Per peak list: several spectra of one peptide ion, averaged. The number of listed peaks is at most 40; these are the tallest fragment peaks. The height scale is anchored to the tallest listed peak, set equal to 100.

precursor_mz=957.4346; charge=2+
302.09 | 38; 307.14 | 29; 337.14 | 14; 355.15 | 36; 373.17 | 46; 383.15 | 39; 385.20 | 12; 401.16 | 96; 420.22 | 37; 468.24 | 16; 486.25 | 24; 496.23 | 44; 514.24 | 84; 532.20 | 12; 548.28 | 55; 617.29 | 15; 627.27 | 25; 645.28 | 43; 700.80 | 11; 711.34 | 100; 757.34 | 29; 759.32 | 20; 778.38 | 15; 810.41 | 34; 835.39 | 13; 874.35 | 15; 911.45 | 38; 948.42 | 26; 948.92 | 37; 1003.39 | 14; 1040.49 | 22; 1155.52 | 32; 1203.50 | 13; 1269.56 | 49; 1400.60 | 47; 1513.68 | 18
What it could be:
1) EDGVIMNDETVYQLC(cam)K 99%
Modified residues: carbamidomethylation on C15
Molecular formula: C80H128N20O30S2
Backbone bonds with an ion: 13 of 15
Peak identities: 307.14: y2 +C(cam)K; 420.22: y3 +L; 548.28: y4 +Q; 711.34: y5 +Y; 810.41: y6 +V; 911.45: y7 +T; 1040.49: y8 +E; 1155.52: y9 +D; 1269.56: y10 +N; 1400.60: y11 +M; 700.80: y11 2+; 1513.68: y12 +I; 757.34: y12 2+; 835.39: y14 2+ +GV; 302.09: b3 +EDG; 401.16: b4 +V; 514.24: b5 +I; 645.28: b6 +M; 759.32: b7 +N; 874.35: b8 +D; 1003.39: b9 +E; 1203.50: b11 +TV; 383.15: b4-H2O; 496.23: b5-H2O; 627.27: b6-H2O; 373.17: a4; 486.25: a5; 617.29: a6; 948.42: parent-H2O 2+; 385.20: internal-DGVI; 948.92: parent-H2O 2+ isotope

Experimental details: Origin (species): Zea mays. Fragmentation method: CID.